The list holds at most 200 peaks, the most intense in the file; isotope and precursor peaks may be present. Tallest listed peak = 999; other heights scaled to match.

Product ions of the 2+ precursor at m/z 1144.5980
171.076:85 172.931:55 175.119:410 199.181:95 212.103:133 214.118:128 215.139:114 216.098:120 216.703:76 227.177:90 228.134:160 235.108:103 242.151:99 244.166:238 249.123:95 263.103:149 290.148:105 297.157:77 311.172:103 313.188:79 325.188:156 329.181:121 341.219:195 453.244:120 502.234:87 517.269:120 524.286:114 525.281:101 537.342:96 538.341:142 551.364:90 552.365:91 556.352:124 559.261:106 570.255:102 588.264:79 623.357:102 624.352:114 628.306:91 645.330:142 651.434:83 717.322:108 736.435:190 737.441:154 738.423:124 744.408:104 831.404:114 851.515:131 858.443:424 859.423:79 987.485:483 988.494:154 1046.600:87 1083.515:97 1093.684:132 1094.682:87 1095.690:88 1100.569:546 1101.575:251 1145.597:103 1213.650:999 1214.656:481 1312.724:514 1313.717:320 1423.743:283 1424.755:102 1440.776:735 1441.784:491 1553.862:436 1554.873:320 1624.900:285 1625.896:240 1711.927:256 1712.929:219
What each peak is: y1 +R 175.119; y5 645.330; y8 +DQV 987.485; y9 +I 1100.569; y10 +L 1213.650; y11 +V 1312.724; y12 +Q 1440.776; y13 +I 1553.862; y14 +A 1624.900; y15 +S 1711.927; b2 +FD 263.103; y5-NH3 628.306; y12-NH3 1423.743; b7-H2O 717.322; a2 235.108; int LI-CO 199.181; int VN 214.118; int NT 216.098; int LI 227.177; int QV 228.134; int IQ 242.151; int AIQ 313.188; int IQV 341.219; y8 isotope 988.494; y9 isotope 1101.575; y10 isotope 1214.656; y11 isotope 1313.717; y12-NH3 isotope 1424.755; y12 isotope 1441.784; y13 isotope 1554.873; y14 isotope 1625.896; y15 isotope 1712.929
Possible sequences:
#1 FDVNTSAIQVLIDQVNNLER	almost certain, 99%
Chemical formula: C99H162N28O34; Calculated monoisotopic mass: 2287.1808 Da; Error: +0.3 ppm; Matched intensity: 65%; Cleavages seen: 11 of 19; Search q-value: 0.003; Measured neutral mass: 2287.181 Da; Order not shown by the fragments: F1-D2, V3-T5, D13-V15, N16-E19

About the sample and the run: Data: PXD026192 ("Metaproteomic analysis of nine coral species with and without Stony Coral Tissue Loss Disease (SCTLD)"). Sample conditions: organism: Pseudodiploria strigosa; material: coral nubbin (tissue with skeleton). Digestion was done with trypsin. Tandem mass spectra were obtained on Orbitrap Fusion Lumos.